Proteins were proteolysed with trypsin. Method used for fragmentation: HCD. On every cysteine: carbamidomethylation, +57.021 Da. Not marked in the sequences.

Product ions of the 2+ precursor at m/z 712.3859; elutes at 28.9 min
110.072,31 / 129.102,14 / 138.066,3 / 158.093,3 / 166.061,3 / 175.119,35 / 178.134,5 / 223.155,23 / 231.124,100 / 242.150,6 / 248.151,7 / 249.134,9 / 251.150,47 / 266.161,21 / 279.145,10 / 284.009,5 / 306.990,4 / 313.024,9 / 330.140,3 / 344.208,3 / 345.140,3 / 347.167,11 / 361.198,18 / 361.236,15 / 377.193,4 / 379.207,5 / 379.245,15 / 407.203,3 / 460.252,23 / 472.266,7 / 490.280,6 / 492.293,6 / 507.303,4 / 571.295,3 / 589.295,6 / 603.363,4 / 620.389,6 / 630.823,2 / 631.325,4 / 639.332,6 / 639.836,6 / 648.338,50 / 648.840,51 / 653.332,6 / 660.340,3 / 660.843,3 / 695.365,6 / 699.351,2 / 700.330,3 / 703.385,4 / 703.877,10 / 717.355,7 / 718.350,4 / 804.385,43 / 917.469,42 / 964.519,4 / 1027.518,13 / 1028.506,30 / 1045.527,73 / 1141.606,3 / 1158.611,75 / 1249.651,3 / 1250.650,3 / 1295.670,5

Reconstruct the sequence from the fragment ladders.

The 2+ precursor at m/z 712.3859 corresponds to a neutral mass of 1422.757 Da.

y ions: C-terminus first, starting mass water plus a proton (19.018):
y1 175.119: +156.101 = R
y3 347.167: +172.048 = a gap that could be D + G
y4 460.252: +113.085 = L/I
y5 589.295: +129.043 = E
y6 717.355: +128.060 = Q
y7 804.385: +87.030 = S
y8 917.469: +113.084 = L/I
y9 1045.527: +128.058 = Q
y10 1158.611: +113.084 = L/I
y11 1295.670: +137.059 = H
Step from the final y ion to the whole peptide (MH+): 128.09 = K

b ions in order from the N-terminus, measured from a proton (1.007):
b2 266.161: +265.154 = a gap that could be H + K
b3 379.245: +113.084 = L/I
b4 507.303: +128.058 = Q
b5 620.389: +113.086 = L/I
b 964.519: +344.130 = a stretch of undetermined residues
b 1249.651: +285.132 = a gap that could be E + R, or V + W
Going from the last b ion to the whole peptide (MH+ minus water): 156.10 = R

What the steps support is KHLQLSQEL<gap 172.048>R; they leave the rest open. L = Leu or Ile.

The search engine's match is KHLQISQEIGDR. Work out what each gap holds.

172.048 Da is GD, whose residues add up to 172.048.
Calculated mass 1422.758 Da; observed 1422.757 Da.

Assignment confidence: 0.99
Identified fragments:
| m/z | ion |
|---|---|
| 110.07 | Imm-H |
| 158.09 | y1-NH3 |
| 175.12 | y1 |
| 223.16 | internal HL-CO |
| 242.15 | internal LQ |
| 248.15 | b2-H2O |
| 249.13 | b2-NH3 |
| 251.15 | internal HL |
| 266.16 | b2 |
| 330.14 | y3-NH3 |
| 345.14 | internal SQE |
| 347.17 | y3 |
| 361.24 | b3-H2O |
| 379.21 | internal HLQ |
| 379.25 | b3 |
| 460.25 | y4 |
| 490.28 | b4-NH3 |
| 492.29 | internal HLQI |
| 507.30 | b4 |
| 571.30 | y10-NH3^2 |
| 589.30 | y5 |
| 603.36 | b5-NH3 |
| 620.39 | b5 |
| 639.33 | y11-H2O^2 |
| 639.84 | y11-H2O^2 isotope |
| 648.34 | y11^2 |
| 648.84 | y11^2 isotope |
| 700.33 | y6-NH3 |
| 703.39 | parent-H2O^2 |
| 703.88 | parent-NH3^2 |
| 717.36 | y6 |
| 804.39 | y7 |
| 917.47 | y8 |
| 964.52 | b8 |
| 1027.52 | y9-H2O |
| 1028.51 | y9-NH3 |
| 1045.53 | y9 |
| 1158.61 | y10 |
| 1249.65 | b11 |
| 1250.65 | b11 isotope |
| 1295.67 | y11 |